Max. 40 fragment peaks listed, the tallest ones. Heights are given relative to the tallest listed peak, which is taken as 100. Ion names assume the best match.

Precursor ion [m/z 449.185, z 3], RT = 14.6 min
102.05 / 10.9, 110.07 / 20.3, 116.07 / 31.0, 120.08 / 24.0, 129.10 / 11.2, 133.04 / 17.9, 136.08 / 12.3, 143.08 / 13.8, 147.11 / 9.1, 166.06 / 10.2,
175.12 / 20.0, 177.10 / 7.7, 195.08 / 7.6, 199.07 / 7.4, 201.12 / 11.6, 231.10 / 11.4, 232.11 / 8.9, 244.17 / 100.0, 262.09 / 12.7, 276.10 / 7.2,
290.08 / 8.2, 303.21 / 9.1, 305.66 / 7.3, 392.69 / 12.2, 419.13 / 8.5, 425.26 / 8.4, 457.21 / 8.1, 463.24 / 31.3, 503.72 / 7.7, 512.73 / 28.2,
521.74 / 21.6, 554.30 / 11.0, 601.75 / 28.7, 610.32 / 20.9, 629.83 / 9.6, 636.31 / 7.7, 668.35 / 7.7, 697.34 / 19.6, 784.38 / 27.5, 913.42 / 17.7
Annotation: 175.12 y1 +R; 303.21 y2 +K; 463.24 y3 +C(cam); 610.32 y4 +F; 305.66 y4++; 697.34 y5 +S; 784.38 y6 +S; 392.69 y6++; 913.42 y7 +E; 457.21 y7++; 521.74 y8++ +E; 601.75 y9++ +C(cam); 512.73 y8-H2O++; 116.07 a1; 276.10 a2; 262.09 internal-C(cam)E-CO; 290.08 internal-C(cam)E; 102.05 immonium E; 120.08 immonium F; 133.04 immonium C(cam)
Interpretation: (ac)-TC(cam)EESSFC(cam)KR 0.90
PTMs: acetylation on the N-terminus, carbamidomethylation on C2 and carbamidomethylation on C8; Chemical formula: C53H84N16O21S2; Monoisotopic mass: 1344.5438 Da; Matched intensity: 55%; Cleavages seen: 9 of 9; Source protein: Neutral alpha-glucosidase AB (GANAB, Q14697); Location: 40-49; Observed mass: 1344.533 Da; Order not shown by the fragments: none

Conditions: Material from Homo sapiens was analysed. Protein digestion was performed with trypsin. Frag. method: HCD.